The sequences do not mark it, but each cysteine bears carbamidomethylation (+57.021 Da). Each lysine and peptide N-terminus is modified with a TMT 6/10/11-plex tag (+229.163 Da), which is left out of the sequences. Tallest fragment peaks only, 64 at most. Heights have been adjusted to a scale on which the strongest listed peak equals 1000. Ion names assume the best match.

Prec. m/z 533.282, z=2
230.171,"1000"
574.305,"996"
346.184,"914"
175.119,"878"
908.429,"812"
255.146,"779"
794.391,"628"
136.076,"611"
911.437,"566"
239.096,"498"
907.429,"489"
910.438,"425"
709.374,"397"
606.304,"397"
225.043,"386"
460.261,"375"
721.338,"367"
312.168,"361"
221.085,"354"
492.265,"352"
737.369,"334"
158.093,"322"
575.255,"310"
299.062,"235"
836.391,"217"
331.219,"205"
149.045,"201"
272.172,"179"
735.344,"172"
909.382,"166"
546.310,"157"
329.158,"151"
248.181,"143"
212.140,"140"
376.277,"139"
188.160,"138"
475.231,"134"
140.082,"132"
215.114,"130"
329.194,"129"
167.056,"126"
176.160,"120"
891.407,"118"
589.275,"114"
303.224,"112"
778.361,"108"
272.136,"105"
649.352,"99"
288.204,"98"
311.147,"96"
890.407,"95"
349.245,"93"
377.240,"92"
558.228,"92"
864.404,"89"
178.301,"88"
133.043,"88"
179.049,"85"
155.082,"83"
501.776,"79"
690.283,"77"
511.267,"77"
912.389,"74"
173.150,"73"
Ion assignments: {"175.119": "y1 +R", "272.172": "y2 +P", "329.194": "y3 +G", "606.304": "y5 +NY", "735.344": "y6 +E", "331.219": "b1 +T", "460.261": "b2 +E", "574.305": "b3 +N", "737.369": "b4 +Y", "794.391": "b5 +G", "158.093": "y1-NH3", "255.146": "y2-NH3", "312.168": "y3-NH3", "475.231": "y4-NH3", "589.275": "y5-NH3", "303.224": "a1", "546.310": "a3", "709.374": "a4", "155.082": "int. GP", "136.076": "imm. Y", "230.171": "tag ion"}
Proposed peptides:
#1 TENYGPR (99%)
Modified residues: only the fixed ones | Monoisotopic mass: 1064.5454 Da | Matched intensity: 48% | From protein: Intracellular hyaluronan-binding protein 4 (Habp4, Q9JKS5) | Protein positions: 383-389 | Species: Mus musculus | Neutral mass: 1064.549 Da | Order not shown by the fragments: none

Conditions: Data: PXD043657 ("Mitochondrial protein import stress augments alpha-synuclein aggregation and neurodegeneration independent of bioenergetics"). Sample organism: Mus musculus. Sample details: material: spinal cord, Triton X-100 insoluble fraction; extract: 0.5% Triton X-100 insoluble fraction. The sample was digested using trypsin. Instrument of acquisition: Orbitrap Fusion Lumos.